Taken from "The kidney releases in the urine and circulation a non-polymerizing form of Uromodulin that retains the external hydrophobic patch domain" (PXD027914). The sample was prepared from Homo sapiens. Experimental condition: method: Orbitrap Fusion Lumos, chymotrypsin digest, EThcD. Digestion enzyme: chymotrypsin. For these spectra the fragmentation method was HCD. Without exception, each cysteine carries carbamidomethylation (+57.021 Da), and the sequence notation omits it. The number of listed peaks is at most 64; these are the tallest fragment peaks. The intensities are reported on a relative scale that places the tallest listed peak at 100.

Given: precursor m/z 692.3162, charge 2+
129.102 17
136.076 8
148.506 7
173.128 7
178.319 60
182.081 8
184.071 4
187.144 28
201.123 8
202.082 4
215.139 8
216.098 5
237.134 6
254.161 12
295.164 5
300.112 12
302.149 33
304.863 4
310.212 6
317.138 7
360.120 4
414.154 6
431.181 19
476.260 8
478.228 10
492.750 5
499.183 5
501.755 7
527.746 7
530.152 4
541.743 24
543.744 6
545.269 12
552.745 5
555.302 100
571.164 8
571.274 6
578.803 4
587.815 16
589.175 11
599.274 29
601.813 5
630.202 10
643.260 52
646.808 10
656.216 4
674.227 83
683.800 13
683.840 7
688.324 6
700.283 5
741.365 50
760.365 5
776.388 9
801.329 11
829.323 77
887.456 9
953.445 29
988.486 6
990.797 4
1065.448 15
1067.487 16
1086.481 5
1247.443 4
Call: CRNPDGQ(deam)PRPW (high, 99%)
Mods: deamidation on Q7; Theoretical neutral mass: 1382.6150 Da; Precursor error: +2.1 ppm; Intensity explained: 49%; Bonds covered: 6 of 10; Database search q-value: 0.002; From protein: Hepatocyte growth factor (HGF, P14210); Protein positions: 260-270; Observed mass: 1382.618 Da
Ions assigned:
internal PR 254.161
b2-NH3+ 300.112
y2+ 302.149
b2+ 317.138
b3-NH3+ 414.154
b3+ 431.181
b9++ 541.743
y4+ 555.302
b5+ 643.260
precursor-NH3++ 683.800
b6+ 700.283
y6+ 741.365
a7+ 801.329
b7+ 829.323
y8+ 953.445
b9-NH3+ 1065.448
y9+ 1067.487